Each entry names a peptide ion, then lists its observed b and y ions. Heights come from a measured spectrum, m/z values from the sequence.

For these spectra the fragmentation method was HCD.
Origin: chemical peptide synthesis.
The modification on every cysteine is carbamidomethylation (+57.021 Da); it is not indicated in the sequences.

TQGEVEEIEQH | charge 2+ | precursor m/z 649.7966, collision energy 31
156.077 91 y1
230.114 100 b2
284.135 15 y2
287.135 20 b3
413.178 34 y3
416.178 15 b4
515.246 7 b5
526.262 18 y4
655.305 26 y5
784.347 39 y6
883.416 44 y7
1012.458 13 y8
1069.480 95 y9

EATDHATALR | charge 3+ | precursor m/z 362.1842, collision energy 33
175.119 52 y1
288.203 22 y2
334.696 61 y6²⁺
359.240 36 y3
392.209 26 y7²⁺
442.733 21 y8²⁺
460.288 70 y4
478.251 3 y9²⁺
531.325 100 y5
668.384 16 y6
783.411 3 y7

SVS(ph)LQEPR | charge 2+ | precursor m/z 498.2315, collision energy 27
175.119 9 y1
187.108 43 b2
265.140 4 y4²⁺
272.172 85 y2
321.682 2 y5²⁺
354.106 13 b3
401.214 45 y3
529.273 97 y4
642.357 32 y5
809.355 100 y6

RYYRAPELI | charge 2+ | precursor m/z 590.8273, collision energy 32
132.102 23 y1
245.186 23 y2
320.172 29 b2
355.690 13 b5²⁺
404.217 5 b6²⁺
468.738 100 b7²⁺
471.281 16 y4
483.235 5 b3
525.280 27 b8²⁺
542.318 6 y5
639.336 9 b4
698.420 5 y6
861.483 19 y7
1024.546 39 y8

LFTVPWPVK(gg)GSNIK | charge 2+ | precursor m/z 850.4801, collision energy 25
147.113 1 y1
261.160 23 b2
362.207 26 b3
374.240 3 y3
461.272 6 y4
620.346 27 y10²⁺
669.880 7 y11²⁺
720.404 2 y12²⁺
760.431 3 y6
793.938 3 y13²⁺
841.461 7 b7
956.552 26 y8
1142.632 5 y9
1239.688 100 b10
1326.720 4 b11
1338.753 2 y11
1439.801 10 y12

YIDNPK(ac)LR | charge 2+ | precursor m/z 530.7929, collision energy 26
175.119 4 y1
277.155 20 b2
278.184 3 y4²⁺
288.203 2 y2
335.206 1 y5²⁺
392.182 8 b3
449.261 2 y7²⁺
458.309 2 y3
506.225 4 b4
555.361 34 y4
669.404 20 y5
784.431 100 y6
897.515 7 y7